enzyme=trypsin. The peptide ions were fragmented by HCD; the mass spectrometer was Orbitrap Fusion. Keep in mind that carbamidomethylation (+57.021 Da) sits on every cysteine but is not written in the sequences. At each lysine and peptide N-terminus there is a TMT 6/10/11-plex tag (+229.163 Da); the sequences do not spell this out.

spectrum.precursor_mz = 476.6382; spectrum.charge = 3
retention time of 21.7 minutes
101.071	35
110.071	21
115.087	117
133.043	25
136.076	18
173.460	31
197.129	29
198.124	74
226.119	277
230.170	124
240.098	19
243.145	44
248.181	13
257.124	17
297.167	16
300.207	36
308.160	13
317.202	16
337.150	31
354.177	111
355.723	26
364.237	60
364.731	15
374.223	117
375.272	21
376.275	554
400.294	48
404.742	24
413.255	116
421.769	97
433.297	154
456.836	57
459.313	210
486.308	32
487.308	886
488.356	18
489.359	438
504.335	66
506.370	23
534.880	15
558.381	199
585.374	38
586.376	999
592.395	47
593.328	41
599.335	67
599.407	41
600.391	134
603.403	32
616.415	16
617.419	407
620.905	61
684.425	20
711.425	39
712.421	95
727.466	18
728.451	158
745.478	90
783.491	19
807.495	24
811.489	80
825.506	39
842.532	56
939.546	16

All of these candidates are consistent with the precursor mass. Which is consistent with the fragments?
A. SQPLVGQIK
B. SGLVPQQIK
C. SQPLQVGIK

Answer: B, SGLVPQQIK.

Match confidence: confident, 99%
Fragment matches: 376.275 is y1 +K | 489.359 is y2 +I | 617.419 is y3 +Q | 745.478 is y4 +Q | 842.532 is y5 +P | 421.769 is y5++ | 317.202 is b1 +S | 374.223 is b2 +G | 487.308 is b3 +L | 586.376 is b4 +V | 811.489 is b6 +PQ | 939.546 is b7 +Q | 599.407 is y3-H2O | 600.391 is y3-NH3 | 727.466 is y4-H2O | 728.451 is y4-NH3 | 364.731 is y4-NH3++ | 825.506 is y5-NH3 | 413.255 is y5-NH3++ | 459.313 is a3 | 558.381 is a4 | 783.491 is a6 | 197.129 is int. VP | 198.124 is int. PQ-CO | 226.119 is int. PQ | 257.124 is int. QQ | 354.177 is int. PQQ | 101.071 is imm(Q) | 230.170 is cleaved tag